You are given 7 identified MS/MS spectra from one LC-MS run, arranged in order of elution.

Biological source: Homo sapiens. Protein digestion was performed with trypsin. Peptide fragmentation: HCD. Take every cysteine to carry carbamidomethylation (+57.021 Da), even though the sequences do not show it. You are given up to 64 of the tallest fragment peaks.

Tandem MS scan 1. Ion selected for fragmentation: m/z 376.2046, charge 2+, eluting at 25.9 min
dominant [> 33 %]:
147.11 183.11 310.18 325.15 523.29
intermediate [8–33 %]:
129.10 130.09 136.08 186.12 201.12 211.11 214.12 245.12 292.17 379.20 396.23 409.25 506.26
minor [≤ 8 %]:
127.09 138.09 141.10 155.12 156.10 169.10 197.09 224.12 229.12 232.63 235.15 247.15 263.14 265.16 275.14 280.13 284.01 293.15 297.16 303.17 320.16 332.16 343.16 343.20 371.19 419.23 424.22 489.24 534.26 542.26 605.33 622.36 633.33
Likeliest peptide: EVNVYK
Reliability: confident, 99%
Observed mass: 750.395 Da
Residues whose order the peaks leave open: none
Assignments:
129.10 y1-H2O
130.09 y1-NH3
136.08 Y immonium
147.11 y1
186.12 internal-VN-CO
201.12 a2
211.11 b2-H2O
214.12 internal-VN
229.12 b2
235.15 internal-VY-CO
263.14 internal-VY
292.17 y2-H2O
293.15 y2-NH3
303.17 y5-NH3^2
310.18 y2
325.15 b3-H2O
343.16 b3
409.25 y3
424.22 b4-H2O
506.26 y4-NH3
523.29 y4
605.33 y5-NH3
622.36 y5

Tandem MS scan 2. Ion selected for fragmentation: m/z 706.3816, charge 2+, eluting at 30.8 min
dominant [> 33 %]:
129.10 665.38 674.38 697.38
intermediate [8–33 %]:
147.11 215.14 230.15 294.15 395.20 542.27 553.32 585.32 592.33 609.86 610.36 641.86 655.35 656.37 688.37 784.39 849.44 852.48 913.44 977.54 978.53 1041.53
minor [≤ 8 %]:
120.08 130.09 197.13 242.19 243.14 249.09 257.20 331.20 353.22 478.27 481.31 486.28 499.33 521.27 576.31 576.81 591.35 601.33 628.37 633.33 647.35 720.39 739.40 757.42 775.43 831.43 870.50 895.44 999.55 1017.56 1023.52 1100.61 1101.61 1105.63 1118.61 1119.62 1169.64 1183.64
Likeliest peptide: ELKKEELFTM(+15.99)K
Reliability: confident, 99%
Observed mass: 1410.749 Da
Residues whose order the peaks leave open: none
Assignments:
120.08 F immonium
129.10 y1-H2O
130.09 y1-NH3
147.11 y1
215.14 a2
230.15 y2-CH4SO
242.19 internal-LK
243.14 b2
249.09 internal-TM(+15.99)
257.20 internal-KK
294.15 y2
331.20 y3-CH4SO
353.22 b3-H2O
395.20 y3
478.27 y4-CH4SO
481.31 b4-H2O
499.33 b4
521.27 y8^2
542.27 y4
553.32 y9-CH4SO^2
576.31 y9-H2O^2
576.81 y9-NH3^2
585.32 y9^2
591.35 y5-CH4SO
610.36 b5-H2O
628.37 b5
633.33 b10^2
641.86 y10^2
655.35 y5
674.38 precursor-CH4SO^2
697.38 precursor-H2O^2
720.39 y6-CH4SO
739.40 b6-H2O
757.42 b6
784.39 y6
849.44 y7-CH4SO
852.48 b7-H2O
870.50 b7
895.44 y7-H2O
913.44 y7
977.54 y8-CH4SO
999.55 b8-H2O
1017.56 b8
1023.52 y8-H2O
1041.53 y8
1100.61 b9-H2O
1101.61 b9-H2O iso1
1105.63 y9-CH4SO
1118.61 b9
1169.64 y9

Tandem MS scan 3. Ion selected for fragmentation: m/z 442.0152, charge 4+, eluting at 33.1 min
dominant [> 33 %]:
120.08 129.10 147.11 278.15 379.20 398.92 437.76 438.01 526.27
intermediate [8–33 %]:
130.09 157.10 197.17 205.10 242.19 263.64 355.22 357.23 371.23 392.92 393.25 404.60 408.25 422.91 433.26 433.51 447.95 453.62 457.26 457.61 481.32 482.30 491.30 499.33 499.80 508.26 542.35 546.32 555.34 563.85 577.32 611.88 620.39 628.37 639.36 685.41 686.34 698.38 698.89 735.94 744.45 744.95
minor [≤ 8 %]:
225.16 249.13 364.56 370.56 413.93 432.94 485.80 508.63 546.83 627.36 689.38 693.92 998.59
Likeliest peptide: KLKELKKEELFTMK
Reliability: confident, 99%
Observed mass: 1764.032 Da
Residues whose order the peaks leave open: K6-E9
Assignments:
120.08 F immonium
129.10 y1-H2O
130.09 y1-NH3
147.11 y1
225.16 b2-NH3
242.19 b2
249.13 internal-FT
263.64 y4^2
278.15 y2
371.23 internal-LKE
379.20 y3
413.93 b10^3
422.91 y10^3
437.76 precursor-NH3^4
438.01 precursor-NH3^4 iso1
481.32 b4-H2O
482.30 b4-NH3
499.33 b4
508.26 y4-H2O
508.63 y12^3
526.27 y4
546.32 y13^3
555.34 b9-NH3^2
563.85 b9^2
577.32 y9^2
611.88 b10-NH3^2
620.39 b10^2
639.36 y5
685.41 b11-NH3^2
689.38 y11-H2O^2
693.92 b11^2
698.38 y11^2
698.89 y11^2 iso1
735.94 b12-NH3^2
744.45 b12^2
744.95 b12^2 iso1

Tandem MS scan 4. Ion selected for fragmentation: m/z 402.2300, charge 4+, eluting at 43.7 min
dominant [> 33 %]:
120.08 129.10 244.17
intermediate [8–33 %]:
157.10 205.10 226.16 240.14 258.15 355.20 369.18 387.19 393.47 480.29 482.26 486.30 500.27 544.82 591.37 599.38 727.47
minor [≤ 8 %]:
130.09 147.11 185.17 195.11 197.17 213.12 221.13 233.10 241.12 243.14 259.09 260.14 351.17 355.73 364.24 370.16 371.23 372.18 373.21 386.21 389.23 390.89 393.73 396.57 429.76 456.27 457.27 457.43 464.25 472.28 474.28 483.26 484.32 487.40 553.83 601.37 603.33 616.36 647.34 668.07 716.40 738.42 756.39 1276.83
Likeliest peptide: KEELFTMKLIEPK
Reliability: confident, 99%
Observed mass: 1604.891 Da
Residues whose order the peaks leave open: K1-E2
Assignments:
120.08 F immonium
129.10 y1-H2O
130.09 y1-NH3
147.11 y1
205.10 internal-TM-CO
226.16 y2-H2O
233.10 internal-TM
240.14 b2-H2O
241.12 b2-NH3
243.14 internal-EL
244.17 y2
258.15 b2
259.09 internal-EE
260.14 internal-MK
355.20 y3-H2O
355.73 y6-NH3^2
364.24 y6^2
369.18 b3-H2O
370.16 b3-NH3
372.18 internal-EEL
373.21 y3
387.19 b3
429.76 y7^2
472.28 a4
474.28 internal-TMKL
480.29 y8^2
482.26 b4-H2O
484.32 internal-KLIE
486.30 y4
500.27 b4
544.82 y9-H2O^2
553.83 y9^2
599.38 y5
647.34 b5
727.47 y6

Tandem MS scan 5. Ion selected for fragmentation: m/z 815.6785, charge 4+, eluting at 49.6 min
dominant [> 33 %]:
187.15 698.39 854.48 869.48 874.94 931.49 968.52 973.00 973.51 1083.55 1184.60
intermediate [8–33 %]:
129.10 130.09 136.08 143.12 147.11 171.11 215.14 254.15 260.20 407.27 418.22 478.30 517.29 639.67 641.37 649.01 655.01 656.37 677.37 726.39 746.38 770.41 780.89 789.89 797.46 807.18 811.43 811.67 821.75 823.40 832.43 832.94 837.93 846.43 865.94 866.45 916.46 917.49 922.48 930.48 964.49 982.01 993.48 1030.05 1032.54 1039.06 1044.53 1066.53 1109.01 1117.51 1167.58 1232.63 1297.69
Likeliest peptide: GIEKEVNVYKSEDSLGLTITDNGVGYAFIK
Reliability: confident, 99%
Observed mass: 3258.685 Da
Residues whose order the peaks leave open: G1-I2, E3-V6, K10-D13
Assignments:
129.10 y1-H2O
130.09 y1-NH3
136.08 Y immonium
143.12 a2
147.11 y1
171.11 b2
187.15 internal-LT-CO
215.14 internal-LT
260.20 y2
407.27 y3
478.30 y4
641.37 y5
655.01 b18^3
656.37 b6
698.39 y6
726.39 b20^3
746.38 b13^2
770.41 b7
780.89 b14-H2O^2
789.89 b14^2
797.46 y7
811.43 precursor-NH3^4
811.67 precursor-NH3^4 iso1
821.75 b23^3
837.93 b15-NH3^2
846.43 b15^2
854.48 y8
865.94 b16-H2O^2
866.45 b16-H2O^2 iso1
869.48 b8
874.94 b16^2
922.48 b17-H2O^2
931.49 b17^2
968.52 y9
973.00 b18-H2O^2
973.51 b18-NH3^2
982.01 b18^2
1030.05 b19-NH3^2
1032.54 b9
1066.53 y10-NH3
1083.55 y10
1167.58 y11-NH3
1184.60 y11
1297.69 y12

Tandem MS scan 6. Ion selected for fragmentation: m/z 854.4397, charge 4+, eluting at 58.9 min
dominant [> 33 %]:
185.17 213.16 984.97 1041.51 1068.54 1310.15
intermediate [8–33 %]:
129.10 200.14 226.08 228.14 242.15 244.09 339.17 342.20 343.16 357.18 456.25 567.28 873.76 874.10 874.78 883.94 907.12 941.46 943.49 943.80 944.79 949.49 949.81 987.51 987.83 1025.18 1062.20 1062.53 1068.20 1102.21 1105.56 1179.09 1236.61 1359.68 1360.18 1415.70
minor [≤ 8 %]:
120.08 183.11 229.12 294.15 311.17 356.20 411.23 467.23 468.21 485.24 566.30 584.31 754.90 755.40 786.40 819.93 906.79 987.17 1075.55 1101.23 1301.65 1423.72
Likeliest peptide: IVENIQVFDFKLSDEEMATILSFNRNWR
Reliability: confident, 99%
Observed mass: 3413.730 Da
Residues whose order the peaks leave open: M17-R28
Assignments:
120.08 F immonium
185.17 a2
200.14 internal-NI-CO
213.16 b2
226.08 internal-EN-H2O
228.14 internal-NI
229.12 internal-VE
242.15 internal-IQ
244.09 internal-EN
342.20 b3
343.16 internal-VEN
356.20 internal-NIQ
456.25 b4
485.24 internal-ENIQ
754.90 y12^2
755.40 y12^2 iso1
786.40 y19^3
873.76 y21^3
874.10 y21^3 iso1
883.94 y14^2
906.79 y22^3
907.12 y22^3 iso1
941.46 y15^2
984.97 y16^2
987.17 y24^3
987.51 y24^3 iso1
1025.18 y25^3
1041.51 y17^2
1068.20 y26^3
1068.54 y26^3 iso1
1075.55 y8-NH3
1101.23 y27^3
1105.56 y18^2
1179.09 y19^2
1236.61 y20^2
1301.65 y21-NH3^2
1310.15 y21^2
1359.68 y22^2
1360.18 y22^2 iso1
1423.72 y23^2

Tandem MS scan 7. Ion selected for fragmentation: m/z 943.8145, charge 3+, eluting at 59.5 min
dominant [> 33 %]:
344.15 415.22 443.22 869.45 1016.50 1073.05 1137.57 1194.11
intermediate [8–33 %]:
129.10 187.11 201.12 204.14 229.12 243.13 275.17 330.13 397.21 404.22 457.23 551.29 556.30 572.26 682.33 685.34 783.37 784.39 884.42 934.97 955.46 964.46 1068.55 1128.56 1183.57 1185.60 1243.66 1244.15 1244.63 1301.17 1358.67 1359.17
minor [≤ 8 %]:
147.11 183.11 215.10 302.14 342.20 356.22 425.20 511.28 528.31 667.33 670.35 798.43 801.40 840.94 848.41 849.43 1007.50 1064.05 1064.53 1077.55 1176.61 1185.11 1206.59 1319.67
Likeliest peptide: IDDVLELYMGIRDIDLATTMFEAGK
Reliability: confident, 99%
Observed mass: 2828.422 Da
Residues whose order the peaks leave open: R12-I14
Assignments:
129.10 y1-H2O
147.11 y1
187.11 y2-NH3
201.12 a2
204.14 y2
215.10 internal-DV
229.12 b2
243.13 internal-LE
275.17 y3
330.13 internal-DDV
342.20 internal-VLE
344.15 b3
356.22 internal-LEL
404.22 y4
415.22 a4
425.20 b4-H2O
443.22 b4
457.23 internal-DVLE
528.31 a5
551.29 y5
556.30 b5
667.33 b6-H2O
682.33 y6
685.34 b6
783.37 y7
784.39 y14^2
798.43 b7
840.94 y15^2
869.45 y16^2
884.42 y8
934.97 y17^2
955.46 y9
1007.50 y18-H2O^2
1016.50 y18^2
1064.05 y19-H2O^2
1064.53 y19-NH3^2
1068.55 y10
1073.05 y19^2
1128.56 y20-H2O^2
1137.57 y20^2
1183.57 y11
1185.11 y21-H2O^2
1185.60 y21-NH3^2
1194.11 y21^2
1244.63 b11-H2O
1301.17 y23^2
1358.67 y24^2
1359.17 y24^2 iso1